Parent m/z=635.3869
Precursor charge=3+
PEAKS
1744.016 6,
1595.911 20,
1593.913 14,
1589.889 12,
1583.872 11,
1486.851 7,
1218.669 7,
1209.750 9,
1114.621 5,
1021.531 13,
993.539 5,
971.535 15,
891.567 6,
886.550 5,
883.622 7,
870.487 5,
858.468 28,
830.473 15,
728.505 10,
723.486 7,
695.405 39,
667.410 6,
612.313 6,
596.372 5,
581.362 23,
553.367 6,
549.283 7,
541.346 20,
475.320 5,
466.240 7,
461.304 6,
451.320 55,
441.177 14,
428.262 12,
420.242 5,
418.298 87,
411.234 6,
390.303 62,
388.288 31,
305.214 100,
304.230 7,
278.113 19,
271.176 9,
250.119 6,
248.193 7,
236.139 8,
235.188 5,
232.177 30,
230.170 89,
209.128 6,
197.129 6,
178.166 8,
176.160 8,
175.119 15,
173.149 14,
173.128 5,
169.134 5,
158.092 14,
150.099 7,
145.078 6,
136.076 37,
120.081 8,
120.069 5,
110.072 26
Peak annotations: 305.214 -> tag ion, 418.298 -> b1, 390.303 -> a1, 451.320 -> y1, 695.405 -> b3, 136.076 -> Y immonium, 858.468 -> b4, 581.362 -> b2, 830.473 -> a4, 441.177 -> internal YNY, 1021.531 -> b5, 1209.750 -> y4, 883.622 -> y2, 1486.851 -> y6, 553.367 -> a2, 667.410 -> a3, 993.539 -> a5
Best candidate: [TMTpro]-IYNYYK[TMTpro]K[TMTpro]
How sure: 99%
Theoretical neutral mass: 1903.1389 Da; Share of listed intensity explained: 48%; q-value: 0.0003; From protein: Transaldolase (TALDO1, P37837); Measured neutral mass: 1903.139 Da; Order not fixed by the main ion series: none

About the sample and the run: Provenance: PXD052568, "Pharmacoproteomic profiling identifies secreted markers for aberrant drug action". This sample is of Homo sapiens origin. The study profiled the effects of 46 drugs and 8 tool compounds with different levels of liver-injury concern on the secretome of HepaRG hepatocyte-like cells, using TMT-based proteomics. Intracellular thermal proteome profiling was used to link dysregulated mechanisms to extracellular markers. Conditions of this sample: strain: HepaRG. Protein digestion was performed with trypsin.